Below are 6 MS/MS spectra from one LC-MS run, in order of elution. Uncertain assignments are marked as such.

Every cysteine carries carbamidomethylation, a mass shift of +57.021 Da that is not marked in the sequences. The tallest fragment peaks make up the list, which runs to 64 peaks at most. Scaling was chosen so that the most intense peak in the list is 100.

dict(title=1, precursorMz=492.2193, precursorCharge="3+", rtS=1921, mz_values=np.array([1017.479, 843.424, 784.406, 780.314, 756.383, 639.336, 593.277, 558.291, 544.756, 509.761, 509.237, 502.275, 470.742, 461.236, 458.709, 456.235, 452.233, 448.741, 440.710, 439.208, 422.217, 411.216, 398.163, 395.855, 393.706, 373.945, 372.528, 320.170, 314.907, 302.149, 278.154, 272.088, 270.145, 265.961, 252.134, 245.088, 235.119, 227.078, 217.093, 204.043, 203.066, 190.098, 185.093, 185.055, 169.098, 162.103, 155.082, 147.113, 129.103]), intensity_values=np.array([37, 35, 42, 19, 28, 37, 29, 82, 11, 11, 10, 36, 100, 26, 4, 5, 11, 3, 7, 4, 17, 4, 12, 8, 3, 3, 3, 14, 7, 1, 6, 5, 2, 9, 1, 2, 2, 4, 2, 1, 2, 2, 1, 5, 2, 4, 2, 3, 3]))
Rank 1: DSSPATCHNNIMK
Certainty: confident, 99%
Theoretical neutral mass: 1473.6340 Da; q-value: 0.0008; Taxon: Homo sapiens
Fragment annotation:
- 1017.479: y8+
- 593.277: y10++
- 756.383: y6+
- 544.756: y9++
- 509.237: y8++
- 395.855: y10+++
- 278.154: y2+
- 185.055: b2-H2O+
- 272.088: b3-H2O+
- 458.709: y7++
- 147.113: y1+
- 129.103: y1-H2O+
- 270.145: int PAT
- 203.066: b2+
- 252.134: int PAT-H2O

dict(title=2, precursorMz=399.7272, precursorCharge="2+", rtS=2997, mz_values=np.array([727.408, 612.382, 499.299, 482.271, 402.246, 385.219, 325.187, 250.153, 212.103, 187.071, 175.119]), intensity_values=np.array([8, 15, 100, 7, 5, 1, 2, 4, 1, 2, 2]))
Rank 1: ADIPNLR
Certainty: confident, 99%
Theoretical neutral mass: 797.4396 Da; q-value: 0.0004; Taxon: Homo sapiens
Fragment annotation:
- 499.299: y4+
- 612.382: y5+
- 727.408: y6+
- 482.271: y4-NH3+
- 402.246: y3+
- 250.153: y4++
- 325.187: int IPN
- 175.119: y1+
- 187.071: b2+
- 212.103: int PN
- 385.219: y3-NH3+

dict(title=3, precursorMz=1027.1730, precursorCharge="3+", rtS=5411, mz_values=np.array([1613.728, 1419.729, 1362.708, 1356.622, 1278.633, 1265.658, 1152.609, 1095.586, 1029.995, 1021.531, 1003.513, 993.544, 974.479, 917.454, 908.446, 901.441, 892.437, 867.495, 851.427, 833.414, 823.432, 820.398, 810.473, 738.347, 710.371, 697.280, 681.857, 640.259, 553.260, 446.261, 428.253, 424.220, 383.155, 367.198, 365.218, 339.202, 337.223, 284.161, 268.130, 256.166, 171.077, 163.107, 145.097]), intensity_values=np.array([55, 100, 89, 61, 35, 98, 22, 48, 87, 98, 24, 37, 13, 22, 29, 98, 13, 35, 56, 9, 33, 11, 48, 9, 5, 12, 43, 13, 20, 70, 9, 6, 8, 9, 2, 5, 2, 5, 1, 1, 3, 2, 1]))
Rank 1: GIP(ox)GPVGEQGLP(ox)GSP(ox)GPDGPP(ox)GPMGPP(ox)GLP(ox)GLK
Certainty: doubtful, 35%
Fragment annotation:
- 1419.729: y15+
- 1265.658: y13+
- 1021.531: b11+
- 901.441: y19++
- 1362.708: y14+
- 1029.995: y22++
- 851.427: b9+
- 810.473: y8+
- 1095.586: y11+
- 681.857: y14++
- 1278.633: b14+
- 867.495: y9+
- 823.432: a9+
- 908.446: b10+
- 1003.513: b11-H2O+
- 1152.609: y12+
- 553.260: int P(ox)GPVGE
- 892.437: y19-H2O++
- 833.414: b9-H2O+
- 367.198: int P(ox)GPV
- 383.155: int P(ox)GPD
- 424.220: int P(ox)GPVG
- 710.371: y15++
- 284.161: b3+
- 171.077: int P(ox)G
- 256.166: a3+
- 268.130: int P(ox)GP

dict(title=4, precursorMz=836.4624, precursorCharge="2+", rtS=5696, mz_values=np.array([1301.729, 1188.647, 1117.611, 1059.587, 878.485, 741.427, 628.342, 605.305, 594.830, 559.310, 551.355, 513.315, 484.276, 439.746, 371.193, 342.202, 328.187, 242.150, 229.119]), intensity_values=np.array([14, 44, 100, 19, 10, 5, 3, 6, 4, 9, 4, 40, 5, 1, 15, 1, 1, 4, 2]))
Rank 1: (carb)-VVEIAPAAHLDPQLR
Certainty: fairly confident, 85%
Theoretical neutral mass: 1670.9104 Da; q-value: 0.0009; Taxon: Homo sapiens
Fragment annotation:
- 1117.611: y10+
- 1188.647: y11+
- 513.315: y4+
- 371.193: b3+
- 1301.729: y12+
- 878.485: y7+
- 559.310: y10++
- 605.305: int PAAHLD
- 484.276: b4+
- 741.427: y6+
- 242.150: b2+
- 594.830: y11++
- 628.342: y5+
- 229.119: int VE
- 342.202: int VEI
- 439.746: y7++

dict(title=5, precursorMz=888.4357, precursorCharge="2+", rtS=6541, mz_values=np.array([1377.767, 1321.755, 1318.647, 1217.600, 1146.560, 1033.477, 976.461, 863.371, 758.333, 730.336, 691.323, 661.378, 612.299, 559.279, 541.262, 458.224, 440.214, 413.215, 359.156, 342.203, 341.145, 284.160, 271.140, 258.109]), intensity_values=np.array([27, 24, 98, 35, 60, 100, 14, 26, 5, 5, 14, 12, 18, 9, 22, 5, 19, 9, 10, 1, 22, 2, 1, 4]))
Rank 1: (carb)-DVTVTAIGIGDMFHEK
Certainty: fairly confident, 85%
Theoretical neutral mass: 1774.8560 Da; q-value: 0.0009; Taxon: Homo sapiens
Fragment annotation:
- 1033.477: y9+
- 1318.647: y12+
- 1146.560: y10+
- 1217.600: y11+
- 863.371: y7+
- 541.262: b5-H2O+
- 341.145: b3-H2O+
- 440.214: b4-H2O+
- 612.299: b6-H2O+
- 691.323: y5+
- 976.461: y8+
- 359.156: b3+
- 413.215: y3+
- 458.224: b4+
- 258.109: b2+

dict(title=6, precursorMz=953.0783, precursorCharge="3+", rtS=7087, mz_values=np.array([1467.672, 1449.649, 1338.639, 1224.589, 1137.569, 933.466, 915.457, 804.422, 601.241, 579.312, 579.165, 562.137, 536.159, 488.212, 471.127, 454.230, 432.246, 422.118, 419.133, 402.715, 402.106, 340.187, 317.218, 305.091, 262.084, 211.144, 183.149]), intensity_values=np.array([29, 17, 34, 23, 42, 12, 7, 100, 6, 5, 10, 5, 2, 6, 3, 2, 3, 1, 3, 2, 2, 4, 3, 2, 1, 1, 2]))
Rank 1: (carb)-NM(ox)NCIEMGGNPLENSGFEPGAFDGLK
Certainty: doubtful, 35%
Fragment annotation:
- 804.422: y8+
- 1338.639: y13+
- 1467.672: y14+
- 1224.589: y12+
- 1449.649: y14-H2O+
- 933.466: y9+
- 579.165: b4+
- 915.457: y9-H2O+
- 488.212: int PGAFD
- 579.312: y5+
- 562.137: b4-NH3+
- 340.187: int PLE
- 432.246: y4+
- 419.133: b3+
- 317.218: y3+
- 402.106: b3-NH3+
- 305.091: b2+
- 402.715: y8++
- 454.230: int NPLE
- 183.149: int PL-CO
- 262.084: int M(ox)N
- 422.118: int M(ox)NC
- 211.144: int PL

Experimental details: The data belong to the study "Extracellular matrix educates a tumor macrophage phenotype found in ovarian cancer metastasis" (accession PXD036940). Source species: Homo sapiens. The study asks whether the tumor extracellular matrix directly educates tumor-associated macrophage phenotypes in ovarian cancer omental metastasis. Patient metastatic tissues were decellularized, and their ECM composition was profiled by ECM-focused proteomics; these profiles were grouped into ECM composition groups and related to disease score and immune cell counts. Monocytes were then cultured on the decellularized tissues. Recorded for this sample: clinical group: ovarian cancer metastasis; extract: ECM enrichment, urea solubilization, trypsin digest. The sample was digested using trypsin. For these measurements the instrument was Q Exactive.